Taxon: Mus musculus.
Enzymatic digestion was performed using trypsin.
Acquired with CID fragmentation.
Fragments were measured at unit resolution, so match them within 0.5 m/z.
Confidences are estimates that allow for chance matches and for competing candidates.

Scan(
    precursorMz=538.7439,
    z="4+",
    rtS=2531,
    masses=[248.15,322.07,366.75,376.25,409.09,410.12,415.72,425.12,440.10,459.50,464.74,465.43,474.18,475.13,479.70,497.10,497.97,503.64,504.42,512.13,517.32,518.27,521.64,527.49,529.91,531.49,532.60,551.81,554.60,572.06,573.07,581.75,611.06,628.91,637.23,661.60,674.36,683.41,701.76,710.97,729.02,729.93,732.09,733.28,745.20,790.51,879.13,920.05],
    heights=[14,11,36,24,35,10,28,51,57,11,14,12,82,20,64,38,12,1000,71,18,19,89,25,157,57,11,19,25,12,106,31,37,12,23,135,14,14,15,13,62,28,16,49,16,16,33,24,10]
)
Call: (+229.16)-YAHHEDYQFC(+57.02)YSFR
How sure: secure
Modified residues: a TMT 6/10/11-plex tag on the N-terminus and carbamidomethylation on C10
Elemental formula: C96[13C]4H131N24[15N]O27S
Theoretical neutral mass: 2150.9471 Da
Intensity explained: 32%
Bonds covered: 5 of 13
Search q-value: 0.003
Protein: Monoacylglycerol lipase ABHD6 (Abhd6, Q8R2Y0)
Neutral mass: 2150.946 Da
Order not shown by the fragments: Y1-H3, H4-Q8, S12-R14
Marked peaks: y3 = 409.09, y4 = 572.06, y5 = 732.09, y6 = 879.13, y6++ = 440.10, y11+++ = 518.27, b8++ = 637.23, b9++ = 710.97, b9+++ = 474.18, b10+++ = 527.49, y3 isotope = 410.12, y4 isotope = 573.07, y5 isotope = 733.28